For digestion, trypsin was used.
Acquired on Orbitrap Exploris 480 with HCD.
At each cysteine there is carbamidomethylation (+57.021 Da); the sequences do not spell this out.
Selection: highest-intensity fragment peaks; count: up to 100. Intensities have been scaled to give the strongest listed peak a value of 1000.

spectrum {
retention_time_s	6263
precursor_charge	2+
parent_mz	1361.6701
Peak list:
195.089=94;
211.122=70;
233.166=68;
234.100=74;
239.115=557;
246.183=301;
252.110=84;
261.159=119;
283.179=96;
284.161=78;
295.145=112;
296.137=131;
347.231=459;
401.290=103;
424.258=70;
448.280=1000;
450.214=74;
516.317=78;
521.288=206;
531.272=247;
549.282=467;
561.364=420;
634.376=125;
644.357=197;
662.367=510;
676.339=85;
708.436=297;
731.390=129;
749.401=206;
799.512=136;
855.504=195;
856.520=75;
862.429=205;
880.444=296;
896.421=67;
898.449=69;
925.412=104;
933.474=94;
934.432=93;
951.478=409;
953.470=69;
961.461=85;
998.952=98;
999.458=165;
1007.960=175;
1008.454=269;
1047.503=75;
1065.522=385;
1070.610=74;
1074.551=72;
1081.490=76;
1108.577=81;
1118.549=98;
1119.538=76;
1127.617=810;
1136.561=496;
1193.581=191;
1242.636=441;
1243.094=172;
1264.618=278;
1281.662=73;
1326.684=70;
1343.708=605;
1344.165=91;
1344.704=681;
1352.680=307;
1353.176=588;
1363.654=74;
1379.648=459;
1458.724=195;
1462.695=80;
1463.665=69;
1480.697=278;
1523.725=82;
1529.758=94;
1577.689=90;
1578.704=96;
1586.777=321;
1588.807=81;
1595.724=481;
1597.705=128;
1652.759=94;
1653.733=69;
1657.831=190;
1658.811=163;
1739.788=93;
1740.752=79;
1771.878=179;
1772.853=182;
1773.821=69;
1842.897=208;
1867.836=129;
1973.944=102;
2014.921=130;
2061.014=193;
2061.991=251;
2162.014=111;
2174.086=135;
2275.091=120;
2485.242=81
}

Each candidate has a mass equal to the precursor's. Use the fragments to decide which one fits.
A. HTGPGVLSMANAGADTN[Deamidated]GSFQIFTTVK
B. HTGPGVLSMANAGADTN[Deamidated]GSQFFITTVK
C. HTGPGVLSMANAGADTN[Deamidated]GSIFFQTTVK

The answer is B, HTGPGVLSMANAGADTN[Deamidated]GSQFFITTVK.

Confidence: firm, 99%
Labelled peaks: 211.122: a_2, 233.166: int FI-CO, 239.115: b_2, 246.183: y_2, 261.159: int FI, 295.145: int FF, 296.137: b_3, 347.231: y_3, 448.280: y_4, 450.214: b_5, 521.288: a_6, 531.272: b_6-H2O, 549.282: b_6, 561.364: y_5, 634.376: a_7, 644.357: b_7-H2O, 662.367: b_7, 708.436: y_6, 731.390: b_8-H2O, 749.401: b_8, 855.504: y_7, 862.429: b_9-H2O, 880.444: b_9, 925.412: b_20-H2O++, 933.474: b_10-H2O, 934.432: b_20++, 951.478: b_10, 998.952: b_21-H2O++, 999.458: b_21-H2O++ isotope, 1007.960: b_21++, 1008.454: b_21++ isotope, 1047.503: b_11-H2O, 1065.522: b_11, 1081.490: b_22++, 1118.549: b_12-H2O, 1119.538: b_12-NH3, 1127.617: y_10, 1136.561: b_12, 1193.581: b_13, 1242.636: y_11, 1264.618: b_14, 1343.708: y_12, 1344.704: y_12 isotope, 1379.648: b_15, 1458.724: y_13, 1462.695: b_16-H2O, 1463.665: b_16-NH3, 1480.697: b_16, 1529.758: y_14, 1578.704: b_17-NH3, 1586.777: y_15, 1595.724: b_17, 1652.759: b_18, 1657.831: y_16, 1739.788: b_19, 1771.878: y_17, 1842.897: y_18, 1867.836: b_20, 1973.944: y_19, 2014.921: b_21